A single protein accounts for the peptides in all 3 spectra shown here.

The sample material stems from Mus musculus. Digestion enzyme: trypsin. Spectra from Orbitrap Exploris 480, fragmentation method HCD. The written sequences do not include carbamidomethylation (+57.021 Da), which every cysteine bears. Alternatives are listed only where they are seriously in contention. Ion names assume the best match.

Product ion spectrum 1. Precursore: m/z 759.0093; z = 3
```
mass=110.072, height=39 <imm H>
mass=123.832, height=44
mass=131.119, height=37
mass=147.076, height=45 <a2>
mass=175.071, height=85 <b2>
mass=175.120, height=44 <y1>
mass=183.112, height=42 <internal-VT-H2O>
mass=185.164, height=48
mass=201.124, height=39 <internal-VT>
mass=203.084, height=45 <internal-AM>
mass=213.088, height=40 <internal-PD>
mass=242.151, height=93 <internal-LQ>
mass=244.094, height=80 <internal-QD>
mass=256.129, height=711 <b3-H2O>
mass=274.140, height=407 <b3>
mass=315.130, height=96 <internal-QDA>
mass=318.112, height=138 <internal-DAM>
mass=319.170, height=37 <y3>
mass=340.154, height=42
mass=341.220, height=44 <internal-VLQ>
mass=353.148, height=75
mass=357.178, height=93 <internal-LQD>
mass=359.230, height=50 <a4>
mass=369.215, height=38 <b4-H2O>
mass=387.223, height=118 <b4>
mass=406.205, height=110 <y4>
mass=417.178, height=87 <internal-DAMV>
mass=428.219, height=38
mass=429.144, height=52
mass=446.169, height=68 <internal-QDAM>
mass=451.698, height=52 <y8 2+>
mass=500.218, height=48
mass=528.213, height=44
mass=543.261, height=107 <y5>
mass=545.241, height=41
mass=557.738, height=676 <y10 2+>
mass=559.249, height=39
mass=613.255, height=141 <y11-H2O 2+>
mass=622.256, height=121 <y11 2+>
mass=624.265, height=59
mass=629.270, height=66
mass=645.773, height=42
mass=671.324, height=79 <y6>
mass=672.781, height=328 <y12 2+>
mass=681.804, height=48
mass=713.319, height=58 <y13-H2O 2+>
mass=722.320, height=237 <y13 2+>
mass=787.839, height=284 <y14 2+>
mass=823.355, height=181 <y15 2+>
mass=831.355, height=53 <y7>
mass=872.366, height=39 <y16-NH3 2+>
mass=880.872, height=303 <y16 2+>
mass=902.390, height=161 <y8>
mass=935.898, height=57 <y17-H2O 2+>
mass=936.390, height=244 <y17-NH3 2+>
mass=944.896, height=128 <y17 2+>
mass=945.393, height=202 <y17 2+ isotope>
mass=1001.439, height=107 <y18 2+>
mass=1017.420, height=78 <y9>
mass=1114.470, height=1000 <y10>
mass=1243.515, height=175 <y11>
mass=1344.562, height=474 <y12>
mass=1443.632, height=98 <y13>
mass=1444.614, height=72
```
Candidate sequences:
1) SSVLQDAMVTEPDACQHSSGR: 0.99

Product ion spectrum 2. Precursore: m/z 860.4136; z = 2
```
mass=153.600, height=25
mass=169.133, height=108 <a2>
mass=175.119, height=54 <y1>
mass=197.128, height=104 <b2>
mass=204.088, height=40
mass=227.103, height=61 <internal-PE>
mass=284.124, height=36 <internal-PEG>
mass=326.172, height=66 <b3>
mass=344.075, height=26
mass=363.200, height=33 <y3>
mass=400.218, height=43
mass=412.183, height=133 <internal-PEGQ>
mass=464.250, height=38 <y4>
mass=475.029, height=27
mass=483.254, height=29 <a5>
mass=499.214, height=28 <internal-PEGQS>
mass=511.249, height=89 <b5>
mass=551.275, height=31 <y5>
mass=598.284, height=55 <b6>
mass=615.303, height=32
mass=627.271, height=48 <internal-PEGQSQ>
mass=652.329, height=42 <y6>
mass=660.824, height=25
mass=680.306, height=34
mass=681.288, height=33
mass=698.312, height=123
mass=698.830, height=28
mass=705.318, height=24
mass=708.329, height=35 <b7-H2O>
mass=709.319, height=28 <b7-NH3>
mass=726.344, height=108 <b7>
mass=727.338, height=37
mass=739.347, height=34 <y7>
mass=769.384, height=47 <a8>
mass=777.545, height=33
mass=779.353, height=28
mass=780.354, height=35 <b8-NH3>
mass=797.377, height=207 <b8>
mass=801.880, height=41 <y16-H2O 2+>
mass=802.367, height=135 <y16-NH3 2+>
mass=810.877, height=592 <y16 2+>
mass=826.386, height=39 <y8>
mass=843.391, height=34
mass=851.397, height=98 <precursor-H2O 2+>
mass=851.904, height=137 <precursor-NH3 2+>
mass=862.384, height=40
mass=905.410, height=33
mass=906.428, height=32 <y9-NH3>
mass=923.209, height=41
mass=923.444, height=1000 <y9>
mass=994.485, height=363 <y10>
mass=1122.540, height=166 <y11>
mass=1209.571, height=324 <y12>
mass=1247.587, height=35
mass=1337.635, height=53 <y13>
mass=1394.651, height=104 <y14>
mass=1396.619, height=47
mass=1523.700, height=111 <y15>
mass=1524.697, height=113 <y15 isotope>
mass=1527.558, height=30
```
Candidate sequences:
1) VPEGQSQAPSSTSTSTR: 0.99

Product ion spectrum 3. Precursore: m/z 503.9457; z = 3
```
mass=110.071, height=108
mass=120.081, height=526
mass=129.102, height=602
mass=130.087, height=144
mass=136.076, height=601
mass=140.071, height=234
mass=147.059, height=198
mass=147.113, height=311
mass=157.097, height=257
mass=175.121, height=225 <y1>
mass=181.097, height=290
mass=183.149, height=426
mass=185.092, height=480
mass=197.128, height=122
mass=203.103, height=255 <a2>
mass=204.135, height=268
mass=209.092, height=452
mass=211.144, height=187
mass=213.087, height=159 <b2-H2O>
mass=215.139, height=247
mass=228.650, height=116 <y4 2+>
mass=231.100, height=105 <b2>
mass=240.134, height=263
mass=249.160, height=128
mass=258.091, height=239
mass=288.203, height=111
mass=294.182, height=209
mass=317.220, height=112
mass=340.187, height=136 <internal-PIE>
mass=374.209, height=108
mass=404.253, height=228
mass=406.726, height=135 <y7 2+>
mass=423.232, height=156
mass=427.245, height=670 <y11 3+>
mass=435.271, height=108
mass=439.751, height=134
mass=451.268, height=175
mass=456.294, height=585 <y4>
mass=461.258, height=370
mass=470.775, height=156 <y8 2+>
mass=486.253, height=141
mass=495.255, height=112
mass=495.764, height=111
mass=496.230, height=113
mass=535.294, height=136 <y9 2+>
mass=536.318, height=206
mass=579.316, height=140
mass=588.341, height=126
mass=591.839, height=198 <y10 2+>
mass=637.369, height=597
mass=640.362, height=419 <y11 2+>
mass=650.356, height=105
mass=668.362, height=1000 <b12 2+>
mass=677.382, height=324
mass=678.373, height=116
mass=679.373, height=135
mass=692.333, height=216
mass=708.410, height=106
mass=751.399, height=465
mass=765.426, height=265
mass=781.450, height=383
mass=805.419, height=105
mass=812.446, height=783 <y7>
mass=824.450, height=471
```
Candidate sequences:
1) ETPIEKPMQPLAR: 0.90

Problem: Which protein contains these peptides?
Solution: A-kinase anchor protein 13 (Akap13, E9Q394).